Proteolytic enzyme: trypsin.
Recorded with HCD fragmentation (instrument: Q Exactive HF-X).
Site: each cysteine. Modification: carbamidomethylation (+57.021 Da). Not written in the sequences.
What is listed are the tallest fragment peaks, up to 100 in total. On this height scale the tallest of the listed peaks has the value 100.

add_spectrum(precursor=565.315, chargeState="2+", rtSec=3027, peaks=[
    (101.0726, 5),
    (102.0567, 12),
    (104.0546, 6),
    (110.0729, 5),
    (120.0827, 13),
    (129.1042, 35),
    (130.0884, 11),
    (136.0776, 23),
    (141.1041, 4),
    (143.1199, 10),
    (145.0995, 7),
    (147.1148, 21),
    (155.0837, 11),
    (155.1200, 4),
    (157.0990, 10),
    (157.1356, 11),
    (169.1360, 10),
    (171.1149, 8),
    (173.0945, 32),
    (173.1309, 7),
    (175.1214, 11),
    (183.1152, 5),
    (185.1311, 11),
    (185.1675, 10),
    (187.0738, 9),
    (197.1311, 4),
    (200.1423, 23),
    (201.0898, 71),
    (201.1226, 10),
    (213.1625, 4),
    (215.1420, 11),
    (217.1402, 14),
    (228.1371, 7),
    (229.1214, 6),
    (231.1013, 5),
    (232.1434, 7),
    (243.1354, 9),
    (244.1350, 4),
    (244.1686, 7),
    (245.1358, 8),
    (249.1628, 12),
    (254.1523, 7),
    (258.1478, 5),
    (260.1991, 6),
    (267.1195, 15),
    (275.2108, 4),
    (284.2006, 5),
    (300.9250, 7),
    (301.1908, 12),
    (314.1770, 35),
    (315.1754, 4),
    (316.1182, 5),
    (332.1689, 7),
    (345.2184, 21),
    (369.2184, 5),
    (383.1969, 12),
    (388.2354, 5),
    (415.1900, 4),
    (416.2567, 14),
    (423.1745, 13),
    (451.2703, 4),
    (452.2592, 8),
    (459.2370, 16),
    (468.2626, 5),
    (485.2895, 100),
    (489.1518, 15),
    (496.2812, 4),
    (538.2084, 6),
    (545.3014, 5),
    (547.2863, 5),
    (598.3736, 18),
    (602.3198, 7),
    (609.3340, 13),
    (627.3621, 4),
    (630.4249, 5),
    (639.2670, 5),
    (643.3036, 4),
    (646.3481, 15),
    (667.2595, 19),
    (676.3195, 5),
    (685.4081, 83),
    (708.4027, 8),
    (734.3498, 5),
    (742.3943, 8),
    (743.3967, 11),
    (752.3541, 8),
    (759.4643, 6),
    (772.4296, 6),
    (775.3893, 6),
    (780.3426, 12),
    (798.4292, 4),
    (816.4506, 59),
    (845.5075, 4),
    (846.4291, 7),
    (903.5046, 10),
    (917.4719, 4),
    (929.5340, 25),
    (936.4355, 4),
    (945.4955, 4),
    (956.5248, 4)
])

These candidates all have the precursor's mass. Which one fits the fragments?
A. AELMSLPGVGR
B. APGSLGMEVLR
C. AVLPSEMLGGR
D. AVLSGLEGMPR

A. Per candidate, the matched b and y ions number 11 for A, 1 for B, 5 for C and 4 for D.

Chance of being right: 99%
Peak assignments: 102.0567 [E immonium]; 104.0546 [M immonium]; 173.0945 [a2]; 175.1214 [y1]; 201.0898 [b2]; 232.1434 [y2]; 254.1523 [int PGV]; 314.1770 [b3]; 332.1689 [int LMS]; 388.2354 [y4]; 468.2626 [y5-NH3]; 485.2895 [y5]; 598.3736 [y6]; 685.4081 [y7]; 742.3943 [b7]; 816.4506 [y8]; 929.5340 [y9]